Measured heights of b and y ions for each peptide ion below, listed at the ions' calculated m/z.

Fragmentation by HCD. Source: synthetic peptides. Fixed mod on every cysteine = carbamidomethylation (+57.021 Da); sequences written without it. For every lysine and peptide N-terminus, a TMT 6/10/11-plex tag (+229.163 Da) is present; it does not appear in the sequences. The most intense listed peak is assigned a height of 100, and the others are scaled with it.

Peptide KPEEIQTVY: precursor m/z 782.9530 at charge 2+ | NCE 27
182.081 2 y1
281.150 2 y2
471.787 9 b4^2+
510.256 1 y4
528.329 11 b5^2+
587.428 14 b1
592.358 55 b6^2+
642.882 100 b7^2+
692.416 74 b8^2+
813.523 2 b3
942.566 4 b4
978.478 2 y8
1055.650 6 b5
1183.709 6 b6
1284.756 2 b7

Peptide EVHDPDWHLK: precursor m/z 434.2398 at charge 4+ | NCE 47
298.174 10 b3^2+
313.713 8 y3^2+
355.687 10 b4^2+
359.213 100 b1
376.276 44 y1
458.281 48 b2
461.727 1 b6^2+
489.360 32 y2
595.340 2 b3
626.419 4 y3
710.367 4 b4

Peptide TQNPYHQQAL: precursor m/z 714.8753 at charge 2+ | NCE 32
132.102 4 y1
203.139 7 y2
331.218 4 b1
459.276 13 b2
485.751 47 b6^2+
549.770 96 y9^2+
573.319 47 b3
596.315 16 y5
613.809 100 b8^2+
649.328 58 b9^2+
670.372 8 b4
833.435 58 b5
856.431 5 y7
970.494 31 b6
1098.533 7 y9

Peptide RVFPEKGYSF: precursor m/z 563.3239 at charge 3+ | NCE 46
166.086 100 y1
193.639 80 b1^2+
243.174 11 b2^2+
253.118 41 y2
316.708 10 b3^2+
365.234 13 b4^2+
386.271 65 b1
429.755 35 b5^2+
485.340 12 b2
608.384 9 b6^2+
632.408 30 b3
636.895 14 b7^2+
858.503 67 b5
959.504 9 y6
1056.556 7 y7

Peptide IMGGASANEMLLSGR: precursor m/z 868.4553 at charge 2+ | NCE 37
175.119 41 y1
232.140 9 y2
319.172 15 y3
343.254 100 b1
432.257 15 y4
474.295 30 b2
545.341 11 y5
588.338 15 b4
659.375 30 b5
676.381 34 y6
746.407 26 b6
805.424 6 y7
817.444 28 b7
931.487 20 b8
990.504 11 y9
1060.529 42 b9
1077.536 16 y10
1148.573 10 y11
1191.570 26 b10
1205.594 13 y12
1262.616 47 y13
1304.654 11 b11
1393.656 79 y14
1417.738 5 b12
1561.792 22 b14

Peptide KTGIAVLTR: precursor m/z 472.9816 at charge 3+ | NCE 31
175.119 75 y1
429.794 25 b4^2+
465.313 75 b5^2+
514.847 100 b6^2+
559.356 25 y5
571.389 75 b7^2+
621.913 50 b8^2+

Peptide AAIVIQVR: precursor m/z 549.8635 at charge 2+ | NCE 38
175.119 85 y1
258.169 2 y4^2+
274.187 9 y2
301.207 34 b1
372.244 39 b2
402.246 6 y3
485.328 65 b3
515.330 9 y4
584.397 100 b4
614.398 13 y5
697.481 34 b5
727.482 10 y6
798.520 21 y7
825.540 17 b6

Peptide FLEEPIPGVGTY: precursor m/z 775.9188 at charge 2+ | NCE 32
182.081 7 y1
283.129 5 y2
340.150 1 y3
377.239 5 b1
439.219 1 y4
490.323 6 b2
496.240 1 y5
593.293 62 y6
619.365 16 b3
748.408 46 b4
845.461 44 b5
958.545 100 b6
1055.597 1 b7
1112.619 9 b8
1211.687 6 b9
1268.709 3 b10

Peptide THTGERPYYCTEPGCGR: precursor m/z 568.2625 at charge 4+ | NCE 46
175.119 18 y1
232.140 9 y2
234.642 6 b2^2+
273.626 11 y5^2+
285.166 5 b3^2+
313.677 2 b4^2+
331.218 20 b1
336.852 2 b7^3+
378.198 2 b5^2+
392.171 9 y3
449.193 43 y4
456.248 17 b6^2+
468.277 14 b2
504.775 4 b7^2+
546.245 100 y5
569.324 4 b3
586.307 23 b8^2+
667.838 11 b9^2+
675.288 4 y6
755.389 4 b5
776.336 3 y7

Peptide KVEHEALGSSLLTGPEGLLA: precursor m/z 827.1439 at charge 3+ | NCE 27
203.139 12 y2
316.223 2 y3
373.245 2 y4
408.273 1 b3^2+
541.324 2 b5^2+
576.843 7 b6^2+
599.340 6 y6
633.385 11 b7^2+
656.361 8 y7
661.895 6 b8^2+
705.411 7 b9^2+
748.927 17 b10^2+
757.409 5 y8
805.469 52 b11^2+
862.011 100 b12^2+
912.535 55 b13^2+
941.046 50 b14^2+
989.572 2 b15^2+
1054.094 8 b16^2+
1082.604 26 b17^2+
1139.146 14 b18^2+

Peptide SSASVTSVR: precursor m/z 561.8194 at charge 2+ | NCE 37
175.119 100 y1
274.187 8 y2
317.202 17 b1
361.219 8 y3
404.234 12 b2
462.267 8 y4
475.271 21 b3
648.367 12 y6
661.372 58 b5
719.405 21 y7
762.419 54 b6
806.437 42 y8
849.452 58 b7

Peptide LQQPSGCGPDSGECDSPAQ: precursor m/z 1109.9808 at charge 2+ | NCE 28
147.076 23 y1
218.114 9 y2
315.166 100 y3
343.254 6 b1
402.198 20 y4
471.313 12 b2
599.371 58 b3
677.256 9 y6
783.456 15 b5
806.299 5 y7
840.478 11 b6
863.320 6 y8
950.352 5 y9
1000.508 27 b7
1057.530 11 b8
1162.432 5 y11
1219.453 9 y12
1269.609 15 b10
1356.641 14 b11
1413.663 6 b12
1436.505 5 y14
1542.706 17 b13
1620.590 3 y16
1702.736 3 b14
1817.763 5 b15
1904.795 11 b16

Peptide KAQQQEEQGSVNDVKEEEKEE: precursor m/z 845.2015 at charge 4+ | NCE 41
294.218 21 b1^2+
329.736 17 b2^2+
393.766 67 b3^2+
457.795 69 b4^2+
521.824 90 b5^2+
586.345 100 b6^2+
587.428 41 b1
634.361 44 y3
650.867 73 b7^2+
658.465 19 b2
689.877 22 y7^2+
714.896 43 b8^2+
739.411 80 y8^2+
743.407 31 b9^2+
763.404 30 y4
786.524 31 b3
786.923 29 b10^2+
796.925 12 y9^2+
836.457 8 b11^2+
853.946 14 y10^2+
892.446 29 y5
903.480 9 y11^2+
914.582 20 b4
946.996 6 y12^2+
950.992 17 b13^2+
975.507 29 y13^2+
1021.489 36 y6
1039.536 7 y14^2+
1042.641 11 b5
1104.058 8 y15^2+
1168.579 6 y16^2+
1171.684 11 b6
1300.726 10 b7
1378.747 9 y7